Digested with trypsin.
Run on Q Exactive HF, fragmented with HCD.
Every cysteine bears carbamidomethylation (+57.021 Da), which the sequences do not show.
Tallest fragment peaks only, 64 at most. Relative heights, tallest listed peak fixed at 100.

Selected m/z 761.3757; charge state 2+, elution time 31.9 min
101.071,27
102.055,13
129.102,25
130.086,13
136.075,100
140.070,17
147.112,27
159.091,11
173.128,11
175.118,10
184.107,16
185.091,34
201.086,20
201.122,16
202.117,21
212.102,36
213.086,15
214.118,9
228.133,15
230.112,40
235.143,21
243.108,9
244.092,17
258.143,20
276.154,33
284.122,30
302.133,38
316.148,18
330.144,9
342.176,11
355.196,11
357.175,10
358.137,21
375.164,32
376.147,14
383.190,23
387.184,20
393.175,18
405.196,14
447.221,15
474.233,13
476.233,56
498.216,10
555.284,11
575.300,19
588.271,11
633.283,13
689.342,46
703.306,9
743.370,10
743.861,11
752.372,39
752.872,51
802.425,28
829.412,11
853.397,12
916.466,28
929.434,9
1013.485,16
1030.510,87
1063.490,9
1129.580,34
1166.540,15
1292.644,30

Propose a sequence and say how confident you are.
{"QTYVNNLNVAEEK": "confident"}

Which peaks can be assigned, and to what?
* 101.071 = a1
* 102.055 = imm E
* 129.102 = y1-H2O
* 130.086 = y1-NH3
* 136.075 = imm Y
* 147.112 = y1
* 201.086 = internal AE
* 202.117 = a2
* 212.102 = b2-H2O
* 213.086 = b2-NH3
* 214.118 = internal VN
* 228.133 = internal NL
* 230.112 = b2
* 258.143 = y2-H2O
* 276.154 = y2
* 342.176 = internal NNL
* 375.164 = b3-H2O
* 376.147 = b3-NH3
* 387.184 = y3-H2O
* 393.175 = b3
* 405.196 = y3
* 474.233 = b4-H2O
* 476.233 = y4
* 575.300 = y5
* 588.271 = b5-H2O
* 689.342 = y6
* 703.306 = b6-NH3
* 752.372 = prec-H2O²⁺
* 752.872 = prec-H2O²⁺ iso1
* 802.425 = y7
* 916.466 = y8
* 929.434 = b8-H2O
* 1013.485 = y9-NH3
* 1030.510 = y9
* 1129.580 = y10
* 1292.644 = y11

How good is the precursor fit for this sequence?
Calculated m/z: 761.3808; error: -6.7 ppm.

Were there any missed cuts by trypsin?
Count: 0.